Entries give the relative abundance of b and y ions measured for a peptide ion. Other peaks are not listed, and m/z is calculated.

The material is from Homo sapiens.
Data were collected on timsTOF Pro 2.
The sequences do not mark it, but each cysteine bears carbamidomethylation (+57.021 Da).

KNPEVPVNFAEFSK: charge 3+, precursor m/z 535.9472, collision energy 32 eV
235.124 -> I=0.90 b4++
340.198 -> I=0.43 b3+
381.213 -> I=0.67 y3+
469.241 -> I=0.57 b4+
510.256 -> I=0.84 y4+
519.766 -> I=0.74 y9++
568.309 -> I=1.00 b5+
569.301 -> I=0.49 y10++
581.293 -> I=0.56 y5+
665.362 -> I=0.36 b6+
728.361 -> I=0.74 y6+
730.364 -> I=0.32 b13++
764.430 -> I=0.74 b7+
842.404 -> I=0.58 y7+
878.473 -> I=0.29 b8+
941.473 -> I=0.34 y8+
1038.526 -> I=0.17 y9+

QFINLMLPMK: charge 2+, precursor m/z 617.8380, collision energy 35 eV
276.134 -> I=0.29 b2+
278.153 -> I=0.44 y2+
375.206 -> I=0.82 y3+
389.218 -> I=0.17 b3+
488.290 -> I=0.27 y4+
503.261 -> I=0.26 b4+
616.345 -> I=0.36 b5+
619.331 -> I=1.00 y5+
732.415 -> I=0.59 y6+
747.386 -> I=0.65 b6+
846.458 -> I=0.29 y7+
860.470 -> I=0.25 b7+
959.542 -> I=0.23 y8+
1106.610 -> I=0.27 y9+

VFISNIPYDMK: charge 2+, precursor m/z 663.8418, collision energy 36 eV
247.144 -> I=0.40 b2+
360.228 -> I=0.38 b3+
393.180 -> I=0.25 y3+
447.260 -> I=0.32 b4+
556.244 -> I=0.31 y4+
561.303 -> I=0.49 b5+
653.296 -> I=0.87 y5+
674.387 -> I=0.28 b6+
766.380 -> I=0.29 y6+
880.423 -> I=0.31 y7+
967.455 -> I=1.00 y8+
1080.539 -> I=0.53 y9+
1227.608 -> I=0.22 y10+

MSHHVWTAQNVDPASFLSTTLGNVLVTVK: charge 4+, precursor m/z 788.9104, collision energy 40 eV
347.229 -> I=0.31 y3+
356.139 -> I=0.27 b3+
446.297 -> I=0.29 y4+
471.803 -> I=0.35 y9++
475.719 -> I=0.28 b8++
493.198 -> I=0.41 b4+
522.327 -> I=0.37 y10++
539.748 -> I=0.63 b9++
559.381 -> I=0.49 y5+
572.850 -> I=0.43 y11++
592.266 -> I=0.47 b5+
596.769 -> I=0.67 b10++
646.304 -> I=0.67 b11++
703.817 -> I=0.84 b12++
752.344 -> I=0.26 b13++
772.493 -> I=0.36 y7+
778.345 -> I=0.26 b6+
787.862 -> I=0.36 b14++
825.477 -> I=0.22 y16++
829.514 -> I=1.00 y8+
831.378 -> I=0.41 b15++
879.393 -> I=0.18 b7+
904.912 -> I=0.18 b16++
931.517 -> I=0.32 y18++
942.598 -> I=0.24 y9+
950.430 -> I=0.17 b8+
961.454 -> I=0.37 b17++
1004.970 -> I=0.14 b18++
1043.646 -> I=0.19 y10+
1078.489 -> I=0.24 b9+
1137.621 -> I=0.04 y22++
1144.694 -> I=0.20 y11+
1192.532 -> I=0.26 b10+
1231.726 -> I=0.23 y12+
1248.092 -> I=0.38 b23++
1291.600 -> I=0.22 b11+
1297.626 -> I=0.28 b24++
1406.627 -> I=0.04 b12+

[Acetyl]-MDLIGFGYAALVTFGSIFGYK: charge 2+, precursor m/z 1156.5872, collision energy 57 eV
367.198 -> I=0.44 y3+
402.169 -> I=0.87 b3+
514.266 -> I=1.00 y4+
515.253 -> I=0.83 b4+
572.275 -> I=0.83 b5+
714.382 -> I=0.09 y6+
771.404 -> I=0.89 y7+
939.428 -> I=0.47 b8+
1019.520 -> I=0.61 y9+
1081.502 -> I=0.44 b10+
1118.588 -> I=0.68 y10+
1231.672 -> I=0.34 y11+
1373.746 -> I=0.22 y13+
1394.702 -> I=0.77 b13+

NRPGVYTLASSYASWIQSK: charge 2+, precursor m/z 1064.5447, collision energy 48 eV
475.287 -> I=1.00 y4+
524.294 -> I=0.26 b5+
748.399 -> I=0.51 y6+
972.526 -> I=0.81 b9+
982.499 -> I=0.87 y8+
1156.563 -> I=0.82 y10+
1467.723 -> I=0.26 b14+

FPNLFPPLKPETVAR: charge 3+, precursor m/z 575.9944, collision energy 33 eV
336.687 -> I=0.63 y6++
359.171 -> I=0.25 b3+
400.735 -> I=0.39 y7++
446.272 -> I=0.51 y4+
472.255 -> I=0.63 b4+
505.803 -> I=0.34 y9++
554.330 -> I=0.61 y10++
575.315 -> I=0.22 y5+
576.334 -> I=0.47 b10++
619.324 -> I=0.20 b5+
627.864 -> I=0.38 y11++
672.367 -> I=1.00 y6+
684.406 -> I=0.35 y12++
716.377 -> I=0.03 b6+
741.427 -> I=0.19 y13++
789.954 -> I=0.37 y14++
800.462 -> I=0.28 y7+
913.547 -> I=0.36 y8+
926.513 -> I=0.17 b8+
1010.599 -> I=0.24 y9+
1054.608 -> I=0.24 b9+
1107.652 -> I=0.26 y10+